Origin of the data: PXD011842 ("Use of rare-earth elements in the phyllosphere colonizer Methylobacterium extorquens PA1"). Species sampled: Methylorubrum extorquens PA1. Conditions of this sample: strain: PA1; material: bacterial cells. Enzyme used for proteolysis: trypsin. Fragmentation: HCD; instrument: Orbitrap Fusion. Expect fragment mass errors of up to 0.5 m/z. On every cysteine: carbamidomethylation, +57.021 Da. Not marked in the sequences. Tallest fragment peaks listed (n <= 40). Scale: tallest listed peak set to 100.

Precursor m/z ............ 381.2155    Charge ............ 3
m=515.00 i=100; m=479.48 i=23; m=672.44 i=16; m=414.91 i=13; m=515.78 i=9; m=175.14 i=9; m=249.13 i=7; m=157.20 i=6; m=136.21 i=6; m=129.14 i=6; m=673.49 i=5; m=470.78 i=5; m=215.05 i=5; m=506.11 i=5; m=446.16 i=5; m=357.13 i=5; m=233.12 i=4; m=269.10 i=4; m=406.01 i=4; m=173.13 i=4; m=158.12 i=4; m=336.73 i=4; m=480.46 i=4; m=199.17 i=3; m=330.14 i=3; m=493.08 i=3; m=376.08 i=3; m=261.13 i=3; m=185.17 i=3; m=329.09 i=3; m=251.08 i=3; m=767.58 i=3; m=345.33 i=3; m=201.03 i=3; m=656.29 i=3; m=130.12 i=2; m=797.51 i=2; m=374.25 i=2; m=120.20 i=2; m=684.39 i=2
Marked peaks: y1 = 175.14, b2 = 185.17, y6++ = 336.73, y3 = 345.33, y7++ = 414.91, y4 = 446.16, y8++ = 479.48, y9++ = 515.00, y6 = 672.44, y6 13C = 673.49, b7 = 797.51
Likeliest peptide: IAERPETLGR - secure
Modifications: none; Calculated mass: 1140.6251 Da; Precursor error: -0.4 ppm; Matched intensity: 61%; Neutral mass: 1140.625 Da; Residues whose order the peaks leave open: P5-E6, L8-G9